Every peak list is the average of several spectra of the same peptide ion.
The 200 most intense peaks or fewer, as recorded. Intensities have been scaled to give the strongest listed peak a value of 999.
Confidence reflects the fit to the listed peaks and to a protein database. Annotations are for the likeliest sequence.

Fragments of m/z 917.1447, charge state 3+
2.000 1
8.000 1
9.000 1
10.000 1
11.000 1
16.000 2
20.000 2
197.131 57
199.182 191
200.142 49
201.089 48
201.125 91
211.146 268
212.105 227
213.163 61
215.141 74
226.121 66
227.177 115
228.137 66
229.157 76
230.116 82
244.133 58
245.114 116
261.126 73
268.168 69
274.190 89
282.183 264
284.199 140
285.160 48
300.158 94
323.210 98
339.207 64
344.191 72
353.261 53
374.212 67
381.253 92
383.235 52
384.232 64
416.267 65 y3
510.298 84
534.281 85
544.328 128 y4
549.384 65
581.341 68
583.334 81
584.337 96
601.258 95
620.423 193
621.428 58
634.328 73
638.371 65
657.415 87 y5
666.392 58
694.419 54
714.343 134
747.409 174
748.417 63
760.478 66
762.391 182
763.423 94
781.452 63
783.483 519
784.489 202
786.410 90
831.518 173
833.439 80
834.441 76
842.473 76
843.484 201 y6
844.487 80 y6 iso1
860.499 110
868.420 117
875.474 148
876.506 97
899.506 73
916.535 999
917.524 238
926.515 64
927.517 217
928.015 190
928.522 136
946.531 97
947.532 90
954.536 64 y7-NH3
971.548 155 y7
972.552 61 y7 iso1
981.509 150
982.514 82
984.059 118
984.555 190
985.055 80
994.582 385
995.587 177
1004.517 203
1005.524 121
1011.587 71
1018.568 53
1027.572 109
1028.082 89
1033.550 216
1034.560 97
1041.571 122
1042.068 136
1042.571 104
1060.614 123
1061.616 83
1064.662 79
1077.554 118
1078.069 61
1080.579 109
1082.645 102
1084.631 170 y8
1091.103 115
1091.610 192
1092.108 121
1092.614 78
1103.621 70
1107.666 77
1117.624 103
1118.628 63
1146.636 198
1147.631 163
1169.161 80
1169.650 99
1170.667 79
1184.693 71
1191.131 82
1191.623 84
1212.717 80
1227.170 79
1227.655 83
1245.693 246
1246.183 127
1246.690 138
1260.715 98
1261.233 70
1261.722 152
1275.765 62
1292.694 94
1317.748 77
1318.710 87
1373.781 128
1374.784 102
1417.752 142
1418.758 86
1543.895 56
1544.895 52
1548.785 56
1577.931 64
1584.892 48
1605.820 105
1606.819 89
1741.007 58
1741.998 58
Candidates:
  YIDPQTGEVSDLFTVLQWLQLQR, 90%
Mods: none
Calculated mass: 2748.4123 Da
Cleavages seen: 6 of 22
Residues whose order the peaks leave open: Y1-V15, L21-R23

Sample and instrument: Organism(s): Escherichia coli. Fragmentation type: HCD.